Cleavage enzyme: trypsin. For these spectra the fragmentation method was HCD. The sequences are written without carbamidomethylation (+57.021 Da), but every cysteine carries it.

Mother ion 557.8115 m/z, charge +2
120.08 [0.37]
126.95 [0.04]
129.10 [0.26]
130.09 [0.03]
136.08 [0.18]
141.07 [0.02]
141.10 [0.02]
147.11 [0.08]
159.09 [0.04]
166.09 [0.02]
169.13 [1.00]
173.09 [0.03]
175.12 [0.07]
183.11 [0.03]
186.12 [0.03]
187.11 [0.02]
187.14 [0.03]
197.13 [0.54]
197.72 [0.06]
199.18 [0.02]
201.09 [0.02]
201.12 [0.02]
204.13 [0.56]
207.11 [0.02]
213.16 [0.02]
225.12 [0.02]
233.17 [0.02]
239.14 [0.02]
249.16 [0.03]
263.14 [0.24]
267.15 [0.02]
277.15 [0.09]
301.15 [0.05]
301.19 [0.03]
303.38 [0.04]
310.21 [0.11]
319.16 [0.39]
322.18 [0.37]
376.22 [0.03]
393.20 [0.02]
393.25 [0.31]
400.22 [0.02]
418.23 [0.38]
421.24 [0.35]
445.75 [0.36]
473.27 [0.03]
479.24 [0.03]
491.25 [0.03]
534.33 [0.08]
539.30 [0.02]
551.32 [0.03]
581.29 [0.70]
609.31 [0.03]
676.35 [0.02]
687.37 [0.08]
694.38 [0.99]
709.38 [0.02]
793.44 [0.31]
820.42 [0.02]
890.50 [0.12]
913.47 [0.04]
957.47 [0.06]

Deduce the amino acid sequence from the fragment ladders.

The neutral mass calculated from the precursor m/z 557.8115 and charge 2+ is 1113.608 Da.

y ions in order from the C-terminus, measured from water plus a proton (19.018):
y1 147.11: +128.09 = K
y2 204.13: +57.02 = G
y3 319.16: +115.03 = D
y4 418.23: +99.07 = V
y5 581.29: +163.06 = Y
y6 694.38: +113.09 = L/I
y7 793.44: +99.06 = V
y8 890.50: +97.06 = P
Interval from the last y ion to the full peptide (MH+): 224.12 = an unread stretch

b ladder, read from the N-terminal end, beginning with a proton (1.007):
b? 225.12: +224.11 = an unread stretch
b? 322.18: +97.06 = P
b? 421.24: +99.06 = V
b? 534.33: +113.09 = L/I

That gives [gap 224.11]PVLYVDGK; these steps do not settle the rest. Each L may be isoleucine.

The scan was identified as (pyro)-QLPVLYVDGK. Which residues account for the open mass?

224.11 Da is (pyro)-QL, whose residues add up to 224.116.
The whole peptide comes to 1113.607 Da, against 1113.608 measured.

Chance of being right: 99%
Annotation:
| m/z | ion |
|---|---|
| 147.11 | y1 |
| 204.13 | y2 |
| 319.16 | y3 |
| 418.23 | y4 |
| 581.29 | y5 |
| 694.38 | y6 |
| 793.44 | y7 |
| 890.50 | y8 |
| 445.75 | y8(2+) |
| 225.12 | b2 |
| 322.18 | b3 |
| 421.24 | b4 |
| 534.33 | b5 |
| 129.10 | y1-H2O |
| 130.09 | y1-NH3 |
| 186.12 | y2-H2O |
| 187.11 | y2-NH3 |
| 301.15 | y3-H2O |
| 400.22 | y4-H2O |
| 207.11 | b2-H2O |
| 197.13 | a2 |
| 393.25 | a4 |
| 213.16 | internal VL |
| 249.16 | internal LY-CO |
| 263.14 | internal YV |
| 277.15 | internal LY |
| 310.21 | internal LPV |
| 376.22 | internal VLY |
| 473.27 | internal PVLY |
| 491.25 | internal LYVD |
| 687.37 | internal PVLYVD |
| 136.08 | imm. Y |